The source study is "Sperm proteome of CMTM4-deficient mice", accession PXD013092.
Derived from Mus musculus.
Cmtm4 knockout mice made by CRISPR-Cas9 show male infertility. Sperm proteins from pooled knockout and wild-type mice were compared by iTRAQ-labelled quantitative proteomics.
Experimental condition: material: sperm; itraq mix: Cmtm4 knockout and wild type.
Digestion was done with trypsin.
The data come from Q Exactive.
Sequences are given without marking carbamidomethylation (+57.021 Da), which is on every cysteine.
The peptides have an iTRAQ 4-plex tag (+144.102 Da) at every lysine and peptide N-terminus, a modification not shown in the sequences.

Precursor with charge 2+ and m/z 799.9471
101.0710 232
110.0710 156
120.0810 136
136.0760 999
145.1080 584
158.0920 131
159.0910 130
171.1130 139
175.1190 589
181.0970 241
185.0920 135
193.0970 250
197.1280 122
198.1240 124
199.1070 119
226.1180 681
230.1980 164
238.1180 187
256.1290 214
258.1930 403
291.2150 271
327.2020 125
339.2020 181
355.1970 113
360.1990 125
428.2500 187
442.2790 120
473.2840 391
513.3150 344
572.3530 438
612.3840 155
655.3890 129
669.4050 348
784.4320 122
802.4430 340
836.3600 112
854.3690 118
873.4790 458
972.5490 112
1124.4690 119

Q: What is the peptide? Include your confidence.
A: NTLVTEAVQAPQLA - very high, 99%

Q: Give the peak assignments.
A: {"101.0710": "imm. Q", "145.1080": "intact tag", "339.2020": "internal PQL", "360.1990": "b2", "428.2500": "y4", "473.2840": "b3", "572.3530": "b4", "655.3890": "b5-H2O", "784.4320": "b6-H2O", "802.4430": "b6", "873.4790": "b7", "972.5490": "b8"}